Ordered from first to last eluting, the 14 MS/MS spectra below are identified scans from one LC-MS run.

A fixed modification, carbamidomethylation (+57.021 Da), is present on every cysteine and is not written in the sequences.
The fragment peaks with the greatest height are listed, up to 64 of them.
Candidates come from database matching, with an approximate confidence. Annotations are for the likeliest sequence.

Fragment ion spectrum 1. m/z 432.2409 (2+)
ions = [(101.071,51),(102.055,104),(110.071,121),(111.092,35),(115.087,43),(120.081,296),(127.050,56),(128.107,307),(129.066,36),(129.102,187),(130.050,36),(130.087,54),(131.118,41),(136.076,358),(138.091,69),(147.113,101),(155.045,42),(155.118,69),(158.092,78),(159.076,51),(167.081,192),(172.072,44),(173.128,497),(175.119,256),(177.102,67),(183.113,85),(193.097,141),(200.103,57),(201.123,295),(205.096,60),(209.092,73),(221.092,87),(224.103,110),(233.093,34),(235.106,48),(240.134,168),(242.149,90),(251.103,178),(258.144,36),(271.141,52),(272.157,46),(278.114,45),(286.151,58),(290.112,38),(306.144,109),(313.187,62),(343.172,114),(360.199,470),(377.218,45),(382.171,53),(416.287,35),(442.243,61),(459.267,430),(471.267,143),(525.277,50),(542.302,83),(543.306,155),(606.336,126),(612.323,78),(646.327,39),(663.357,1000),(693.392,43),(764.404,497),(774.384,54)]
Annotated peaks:
internal GA-CO: 101.071
imm(F): 120.081
internal GA: 129.066
y1-NH3: 158.092
internal TG: 159.076
a2: 173.128
y1: 175.119
internal GF-CO: 177.102
b2-H2O: 183.113
b2: 201.123
internal GF: 205.096
b3-H2O: 240.134
b3: 258.144
y3-NH3: 286.151
internal TGF: 306.144
y4-NH3: 343.172
y4: 360.199
y5-NH3: 442.243
y5: 459.267
y6: 606.336
y7-NH3: 646.327
y7: 663.357
y8: 764.404
Top hit: VTGFVGGAR
Conf.: very strong, 99%

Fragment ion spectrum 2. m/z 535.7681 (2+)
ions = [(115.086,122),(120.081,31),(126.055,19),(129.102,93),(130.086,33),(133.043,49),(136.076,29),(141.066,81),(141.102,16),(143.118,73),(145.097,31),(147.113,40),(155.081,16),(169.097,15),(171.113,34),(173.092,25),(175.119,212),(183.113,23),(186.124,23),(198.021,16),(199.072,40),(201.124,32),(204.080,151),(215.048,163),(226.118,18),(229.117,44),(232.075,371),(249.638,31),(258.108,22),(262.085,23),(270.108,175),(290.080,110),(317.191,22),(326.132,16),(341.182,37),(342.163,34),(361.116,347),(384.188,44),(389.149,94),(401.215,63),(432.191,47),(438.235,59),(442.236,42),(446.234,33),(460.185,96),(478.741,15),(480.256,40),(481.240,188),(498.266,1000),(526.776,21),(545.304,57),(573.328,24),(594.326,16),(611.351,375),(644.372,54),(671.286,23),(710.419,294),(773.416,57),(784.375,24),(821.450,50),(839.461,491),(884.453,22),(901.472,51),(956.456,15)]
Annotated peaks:
imm(C(cam)): 133.043
y1: 175.119
internal EV-CO: 201.124
a2: 204.080
internal EV: 229.117
b2: 232.075
y4(2+): 249.638
internal CE-CO: 262.085
internal CE: 290.080
b3: 361.116
y3-NH3: 384.188
internal CEV: 389.149
y3: 401.215
a4: 432.191
b4: 460.185
y4-H2O: 480.256
y4-NH3: 481.240
y4: 498.266
y5-NH3: 594.326
y5: 611.351
y6: 710.419
y7-H2O: 821.450
y7: 839.461
Top hit: ACEVIPPER
Conf.: very strong, 99%

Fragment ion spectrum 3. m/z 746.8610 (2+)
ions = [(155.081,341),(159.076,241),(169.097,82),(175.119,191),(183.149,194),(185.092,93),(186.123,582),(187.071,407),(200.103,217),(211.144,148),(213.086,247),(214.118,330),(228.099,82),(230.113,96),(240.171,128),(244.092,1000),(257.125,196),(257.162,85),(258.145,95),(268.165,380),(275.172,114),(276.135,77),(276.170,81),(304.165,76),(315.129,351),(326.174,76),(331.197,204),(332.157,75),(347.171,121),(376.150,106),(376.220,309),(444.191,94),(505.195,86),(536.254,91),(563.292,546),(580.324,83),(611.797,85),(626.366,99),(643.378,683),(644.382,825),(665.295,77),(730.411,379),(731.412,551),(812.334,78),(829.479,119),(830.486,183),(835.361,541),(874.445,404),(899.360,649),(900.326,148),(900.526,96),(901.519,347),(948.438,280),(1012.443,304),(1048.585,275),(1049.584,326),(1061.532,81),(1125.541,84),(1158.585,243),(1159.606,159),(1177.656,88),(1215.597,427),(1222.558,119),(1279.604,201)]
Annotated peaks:
y1: 175.119
a2: 186.123
b2: 214.118
y2: 276.170
y4: 536.254
y10(2+): 611.797
y5: 665.295
y6: 812.334
y7-CH4SO: 835.361
y7: 899.360
y8: 1012.443
y9-CH4SO: 1061.532
y9: 1125.541
y10-CH4SO: 1158.585
y10: 1222.558
y11: 1279.604
Top hit: NVGPLISM[+15.9949]EEMTR
Conf.: very strong, 98%

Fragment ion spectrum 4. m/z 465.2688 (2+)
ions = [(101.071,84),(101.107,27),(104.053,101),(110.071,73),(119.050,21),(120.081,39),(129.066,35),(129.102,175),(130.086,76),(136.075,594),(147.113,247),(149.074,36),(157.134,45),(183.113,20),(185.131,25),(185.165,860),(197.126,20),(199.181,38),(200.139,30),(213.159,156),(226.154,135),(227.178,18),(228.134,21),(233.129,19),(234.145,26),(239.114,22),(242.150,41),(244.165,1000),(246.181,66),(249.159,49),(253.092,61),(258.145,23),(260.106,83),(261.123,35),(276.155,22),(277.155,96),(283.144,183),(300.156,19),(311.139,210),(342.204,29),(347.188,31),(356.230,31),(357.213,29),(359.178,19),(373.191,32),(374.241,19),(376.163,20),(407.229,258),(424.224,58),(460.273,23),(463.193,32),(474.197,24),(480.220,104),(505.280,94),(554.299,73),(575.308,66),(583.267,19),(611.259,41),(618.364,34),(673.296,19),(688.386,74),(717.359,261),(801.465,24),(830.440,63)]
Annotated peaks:
a2: 101.071
imm(K): 101.107
b2: 129.066
y1-H2O: 129.102
y1-NH3: 130.086
y1: 147.113
b3: 242.150
y2-H2O: 258.145
y2: 276.155
y3: 347.188
y4: 460.273
y5: 575.308
y6: 688.386
y7: 801.465
Top hit: GALLDLAEK
Conf.: strong, 90%
Looks chimeric with: NIHDMYLMQVK (3+, m/z 464.57): b2 228.134, y2 246.181, y3 374.241, b4 480.220, y4 505.280, b5 611.259, y5 618.364

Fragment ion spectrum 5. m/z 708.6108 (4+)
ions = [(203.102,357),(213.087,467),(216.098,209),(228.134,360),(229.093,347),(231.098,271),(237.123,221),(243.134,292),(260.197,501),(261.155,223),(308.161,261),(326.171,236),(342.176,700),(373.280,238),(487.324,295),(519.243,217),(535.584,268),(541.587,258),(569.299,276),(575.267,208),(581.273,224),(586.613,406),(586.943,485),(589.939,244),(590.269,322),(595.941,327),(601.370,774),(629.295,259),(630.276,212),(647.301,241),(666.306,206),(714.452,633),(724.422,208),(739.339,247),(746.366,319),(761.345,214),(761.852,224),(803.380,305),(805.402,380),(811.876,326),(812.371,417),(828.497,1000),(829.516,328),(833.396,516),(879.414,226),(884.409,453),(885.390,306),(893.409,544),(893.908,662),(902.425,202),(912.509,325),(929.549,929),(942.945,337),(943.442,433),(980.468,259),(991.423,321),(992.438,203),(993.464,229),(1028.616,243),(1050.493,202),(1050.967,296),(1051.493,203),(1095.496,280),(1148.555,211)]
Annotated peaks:
a2: 203.102
b2-H2O: 213.087
internal TN: 216.098
internal NL: 228.134
internal NN: 229.093
b2: 231.098
internal LE: 243.134
y2: 260.197
b3-H2O: 326.171
internal NLN: 342.176
y3: 373.280
y4: 487.324
y5: 601.370
b10-NH3(2+): 629.295
y6: 714.452
b6-H2O: 739.339
b12-H2O(2+): 761.345
b12-NH3(2+): 761.852
b13-H2O(2+): 811.876
b13-NH3(2+): 812.371
y7: 828.497
b14-H2O(2+): 893.409
b14-NH3(2+): 893.908
b14(2+): 902.425
y8-NH3: 912.509
y8: 929.549
b15-H2O(2+): 942.945
b15-NH3(2+): 943.442
b8-H2O: 991.423
b16-H2O(2+): 993.464
y9: 1028.616
b17-H2O(2+): 1050.493
b17-NH3(2+): 1050.967
Top hit: ETLEFHHDKHHQTYVTNLNNLIK
Conf.: strong, 90%

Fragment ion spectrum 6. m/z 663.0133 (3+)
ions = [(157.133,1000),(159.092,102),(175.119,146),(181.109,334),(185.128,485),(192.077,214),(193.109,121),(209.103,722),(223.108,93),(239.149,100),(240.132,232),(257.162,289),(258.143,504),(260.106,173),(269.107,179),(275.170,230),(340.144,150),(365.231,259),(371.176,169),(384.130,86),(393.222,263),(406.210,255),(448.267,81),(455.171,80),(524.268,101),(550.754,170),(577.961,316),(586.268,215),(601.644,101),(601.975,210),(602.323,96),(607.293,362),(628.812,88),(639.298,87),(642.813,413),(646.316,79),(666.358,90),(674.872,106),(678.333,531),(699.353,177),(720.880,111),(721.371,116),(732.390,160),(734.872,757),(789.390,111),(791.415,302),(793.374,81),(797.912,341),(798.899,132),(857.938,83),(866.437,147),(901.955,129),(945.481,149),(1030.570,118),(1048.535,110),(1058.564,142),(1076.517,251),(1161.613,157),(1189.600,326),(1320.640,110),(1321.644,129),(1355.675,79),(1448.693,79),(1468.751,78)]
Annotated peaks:
a2: 157.133
internal AH-CO: 181.109
b2: 185.128
internal AH: 209.103
y2-H2O: 257.162
y2-NH3: 258.143
internal MQ: 260.106
internal HM: 269.107
y2: 275.170
internal AHM: 340.144
a4: 365.231
b4: 393.222
y3: 406.210
internal AHMD: 455.171
b5: 524.268
y15(3+): 577.961
y16(3+): 601.644
y16(3+) iso1: 601.975
b6: 639.298
b12(2+): 642.813
y12-NH3(2+): 666.358
y12(2+): 674.872
b13(2+): 678.333
y13(2+): 732.390
b14(2+): 734.872
y14-NH3(2+): 789.390
b15(2+): 791.415
b8-H2O: 793.374
y14(2+): 797.912
y15-NH3(2+): 857.938
y15(2+): 866.437
y16(2+): 901.955
b13: 1355.675
b14: 1468.751
Top hit: AIAHMDATGRPYALIMQK
Conf.: very strong, 99%

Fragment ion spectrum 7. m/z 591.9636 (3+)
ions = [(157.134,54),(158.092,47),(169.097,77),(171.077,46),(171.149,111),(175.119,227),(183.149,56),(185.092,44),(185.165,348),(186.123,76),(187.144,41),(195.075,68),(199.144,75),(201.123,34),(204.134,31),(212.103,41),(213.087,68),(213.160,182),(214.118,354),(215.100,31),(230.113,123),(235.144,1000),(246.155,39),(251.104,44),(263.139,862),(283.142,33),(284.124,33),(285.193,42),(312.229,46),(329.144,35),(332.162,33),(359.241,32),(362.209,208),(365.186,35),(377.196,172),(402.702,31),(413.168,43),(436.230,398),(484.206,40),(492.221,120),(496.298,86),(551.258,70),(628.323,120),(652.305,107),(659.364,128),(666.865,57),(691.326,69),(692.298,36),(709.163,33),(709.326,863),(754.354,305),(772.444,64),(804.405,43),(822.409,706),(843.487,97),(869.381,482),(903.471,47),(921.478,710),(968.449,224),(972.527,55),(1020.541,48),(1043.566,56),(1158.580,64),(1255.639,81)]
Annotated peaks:
y1-NH3: 158.092
y1: 175.119
b2-H2O: 212.103
b2-NH3: 213.087
b2: 230.113
y3: 359.241
y4: 496.298
y11(2+): 628.323
y5: 659.364
y6: 772.444
y7: 843.487
y8: 972.527
y9: 1043.566
y10: 1158.580
y11: 1255.639
Top hit: TQTSTPDAEALYHALR
Conf.: strong, 90%
Looks chimeric with: YVVLGTDGFGR (2+, m/z 592.31): b2 263.139, b3 362.209, y4 436.230, y5 551.258, y6 652.305, y7 709.326, y8 822.409, y9 921.478, y10 1020.541

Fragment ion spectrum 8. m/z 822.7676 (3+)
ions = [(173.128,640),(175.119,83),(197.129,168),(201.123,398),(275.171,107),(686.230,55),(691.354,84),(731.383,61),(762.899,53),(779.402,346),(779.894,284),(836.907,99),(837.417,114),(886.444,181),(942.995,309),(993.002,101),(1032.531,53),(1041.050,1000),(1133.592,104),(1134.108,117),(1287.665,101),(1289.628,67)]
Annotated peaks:
a2: 173.128
y1: 175.119
internal PV: 197.129
b2: 201.123
y7: 691.354
y16(2+): 779.402
y17(2+): 836.907
y17(2+) iso1: 837.417
y18(2+): 886.444
y19(2+): 942.995
y21-NH3(2+): 1032.531
y21(2+): 1041.050
y12: 1133.592
y14: 1287.665
Top hit: SLGQPVIVDNRPGASGNIGSAMVAR
Conf.: strong, 90%

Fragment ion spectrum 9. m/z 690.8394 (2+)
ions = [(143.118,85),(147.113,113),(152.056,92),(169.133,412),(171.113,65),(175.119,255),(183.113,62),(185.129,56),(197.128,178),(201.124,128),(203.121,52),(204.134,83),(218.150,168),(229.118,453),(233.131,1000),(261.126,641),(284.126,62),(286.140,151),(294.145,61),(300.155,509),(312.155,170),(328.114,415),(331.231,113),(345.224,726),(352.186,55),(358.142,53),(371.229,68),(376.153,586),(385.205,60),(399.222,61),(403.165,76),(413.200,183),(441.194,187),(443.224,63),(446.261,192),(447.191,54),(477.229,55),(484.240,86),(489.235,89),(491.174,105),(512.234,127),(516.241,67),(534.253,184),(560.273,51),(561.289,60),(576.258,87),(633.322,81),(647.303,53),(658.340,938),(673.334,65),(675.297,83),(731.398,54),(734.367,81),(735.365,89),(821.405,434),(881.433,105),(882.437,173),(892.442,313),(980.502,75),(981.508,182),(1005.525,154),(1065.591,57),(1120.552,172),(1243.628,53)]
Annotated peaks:
y1: 147.113
internal LA: 185.129
b2-CH4SO: 197.128
y2-NH3: 201.124
y2: 218.150
internal LD: 229.118
a2: 233.131
b2: 261.126
internal DLA: 300.155
b3-CH4SO: 312.155
internal PDD: 328.114
y3: 331.231
b3-H2O: 358.142
b3: 376.153
y4: 446.261
b4: 489.235
internal YPDD: 491.174
internal PDDIA: 512.234
b5: 560.273
y5: 561.289
y6: 658.340
y7: 821.405
y8: 892.442
y9: 1005.525
y10: 1120.552
Top hit: M[+15.9949]LDLAYPDDIAK
Conf.: very strong, 99%

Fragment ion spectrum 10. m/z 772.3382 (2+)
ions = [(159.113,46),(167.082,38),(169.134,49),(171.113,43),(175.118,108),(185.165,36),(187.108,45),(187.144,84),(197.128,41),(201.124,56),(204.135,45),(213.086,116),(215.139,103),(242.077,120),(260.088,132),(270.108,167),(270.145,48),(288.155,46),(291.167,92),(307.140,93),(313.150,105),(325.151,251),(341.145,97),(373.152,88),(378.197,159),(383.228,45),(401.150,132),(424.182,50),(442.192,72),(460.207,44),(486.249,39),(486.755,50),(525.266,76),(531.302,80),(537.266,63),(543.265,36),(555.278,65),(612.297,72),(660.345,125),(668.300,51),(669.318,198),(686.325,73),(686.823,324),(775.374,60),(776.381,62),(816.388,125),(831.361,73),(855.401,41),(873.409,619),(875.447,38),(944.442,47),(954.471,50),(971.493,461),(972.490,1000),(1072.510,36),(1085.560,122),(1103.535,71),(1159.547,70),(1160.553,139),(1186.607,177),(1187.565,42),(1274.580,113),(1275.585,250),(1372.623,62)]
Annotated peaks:
y1: 175.118
b3-H2O: 242.077
b3: 260.088
y4: 668.300
y5: 831.361
y6: 944.442
y8: 1072.510
Top hit: GSDPDGALYWFCR
Conf.: strong, 90%
Looks chimeric with: GDSVTLVGFGSFSSGK (2+, m/z 772.88): y2 204.135, y3 291.167, y4 378.197, b5 460.207, y5 525.266, y6 612.297, y7 669.318, y8 816.388, y9 873.409, y11 1085.560, y12 1186.607

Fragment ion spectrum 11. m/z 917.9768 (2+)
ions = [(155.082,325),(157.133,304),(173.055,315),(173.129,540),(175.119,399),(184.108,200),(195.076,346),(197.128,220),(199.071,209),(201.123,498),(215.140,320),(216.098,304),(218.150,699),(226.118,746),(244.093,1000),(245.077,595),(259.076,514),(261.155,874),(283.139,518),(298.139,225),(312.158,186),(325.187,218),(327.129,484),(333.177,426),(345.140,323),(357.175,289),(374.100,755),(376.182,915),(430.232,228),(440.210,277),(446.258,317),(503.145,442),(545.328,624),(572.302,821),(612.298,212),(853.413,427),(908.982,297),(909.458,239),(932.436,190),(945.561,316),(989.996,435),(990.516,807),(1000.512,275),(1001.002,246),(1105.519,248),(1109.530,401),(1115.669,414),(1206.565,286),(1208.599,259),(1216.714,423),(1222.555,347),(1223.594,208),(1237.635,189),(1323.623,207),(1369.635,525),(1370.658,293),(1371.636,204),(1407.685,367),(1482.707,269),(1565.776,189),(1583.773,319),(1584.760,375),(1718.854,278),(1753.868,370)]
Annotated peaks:
y2-NH3: 201.123
y2: 218.150
b2-NH3: 259.076
b3-CH4SO: 327.129
y3: 333.177
b3-NH3: 374.100
y4: 446.258
b4-NH3: 503.145
y5: 545.328
precursor-NH3(2+): 909.458
y9: 945.561
y11: 1115.669
y12: 1216.714
Top hit: QM[+15.9949]DEVTGLSTLVVIDAK
Conf.: strong, 90%

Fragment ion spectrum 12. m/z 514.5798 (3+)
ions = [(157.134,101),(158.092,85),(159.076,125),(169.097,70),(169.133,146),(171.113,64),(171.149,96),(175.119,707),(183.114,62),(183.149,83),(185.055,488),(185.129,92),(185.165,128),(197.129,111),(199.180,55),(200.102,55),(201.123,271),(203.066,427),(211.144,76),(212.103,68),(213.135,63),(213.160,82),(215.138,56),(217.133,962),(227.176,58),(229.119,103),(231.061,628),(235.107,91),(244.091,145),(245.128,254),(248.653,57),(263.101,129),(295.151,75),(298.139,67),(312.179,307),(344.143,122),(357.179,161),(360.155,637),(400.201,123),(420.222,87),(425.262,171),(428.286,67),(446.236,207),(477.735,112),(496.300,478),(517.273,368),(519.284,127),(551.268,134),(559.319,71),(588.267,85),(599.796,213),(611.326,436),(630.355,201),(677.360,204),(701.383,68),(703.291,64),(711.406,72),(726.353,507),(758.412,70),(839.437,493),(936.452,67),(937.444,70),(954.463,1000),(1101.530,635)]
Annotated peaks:
internal AL-CO: 157.134
y1-NH3: 158.092
y1: 175.119
internal LP-CO: 183.149
internal AL: 185.129
internal DL-CO: 201.123
a2: 203.066
internal LP: 211.144
y3(2+): 213.135
internal PF-CO: 217.133
internal DL: 229.119
b2: 231.061
internal FD-CO: 235.107
internal PF: 245.128
y4(2+): 248.653
internal FD: 263.101
y2-NH3: 295.151
y2: 312.179
b3: 344.143
internal PFD: 360.155
y10(3+): 400.201
y7(2+): 420.222
y3: 425.262
y8(2+): 477.735
y4: 496.300
y9(2+): 551.268
b5: 588.267
y10(2+): 599.796
y5: 611.326
b6: 703.291
y6: 726.353
y7: 839.437
y8-H2O: 936.452
y8-NH3: 937.444
y8: 954.463
y9: 1101.530
Top hit: DDLPFDLDDALHR
Conf.: very strong, 99%

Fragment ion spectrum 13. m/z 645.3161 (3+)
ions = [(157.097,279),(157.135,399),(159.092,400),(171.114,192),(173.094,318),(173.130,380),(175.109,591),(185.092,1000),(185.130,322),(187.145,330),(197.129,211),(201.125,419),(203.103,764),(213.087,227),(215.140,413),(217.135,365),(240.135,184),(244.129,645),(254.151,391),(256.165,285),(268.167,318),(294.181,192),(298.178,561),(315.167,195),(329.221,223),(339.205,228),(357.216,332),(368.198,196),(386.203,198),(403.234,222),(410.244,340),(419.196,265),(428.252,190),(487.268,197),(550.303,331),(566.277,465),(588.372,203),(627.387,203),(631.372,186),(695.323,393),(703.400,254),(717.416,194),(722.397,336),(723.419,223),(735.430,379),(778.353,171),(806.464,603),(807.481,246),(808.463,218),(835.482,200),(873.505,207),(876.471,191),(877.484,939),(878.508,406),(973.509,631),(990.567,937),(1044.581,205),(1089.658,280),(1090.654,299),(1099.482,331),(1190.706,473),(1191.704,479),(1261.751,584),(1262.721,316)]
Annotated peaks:
imm(W): 159.092
y2: 294.181
b4: 566.277
b5: 695.323
y5: 722.397
y6: 835.482
b9: 1099.482
Top hit: RDFFETSTDIWELFK
Conf.: strong, 90%

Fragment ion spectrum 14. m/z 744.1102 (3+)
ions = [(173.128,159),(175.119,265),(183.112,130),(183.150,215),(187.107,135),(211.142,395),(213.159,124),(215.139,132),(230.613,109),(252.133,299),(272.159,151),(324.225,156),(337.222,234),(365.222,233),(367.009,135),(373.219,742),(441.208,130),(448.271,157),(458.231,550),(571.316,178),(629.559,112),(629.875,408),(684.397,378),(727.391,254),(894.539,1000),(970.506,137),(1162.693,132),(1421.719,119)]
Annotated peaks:
a2: 173.128
y1: 175.119
b2-H2O: 183.112
internal IP-CO: 183.150
internal IP: 211.142
internal LT: 215.139
internal PPG: 252.133
b3: 272.159
internal IPL: 324.225
y4-NH3: 441.208
y4: 458.231
y5: 571.316
y12(2+): 629.875
y6: 684.397
y8: 894.539
Top hit: VTAILLTPYPPGIPLLIPGER
Conf.: strong, 90%

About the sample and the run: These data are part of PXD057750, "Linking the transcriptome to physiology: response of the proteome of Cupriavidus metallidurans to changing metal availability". The sample is from Cupriavidus metallidurans CH34. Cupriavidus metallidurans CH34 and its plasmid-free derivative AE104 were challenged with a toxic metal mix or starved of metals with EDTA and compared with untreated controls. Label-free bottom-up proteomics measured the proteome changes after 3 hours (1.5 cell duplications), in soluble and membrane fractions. Sample details: medium: Tris-buffered mineral salt medium with sodium gluconate. Proteins were proteolysed with trypsin. Run on Orbitrap Exploris 480, fragmented with HCD.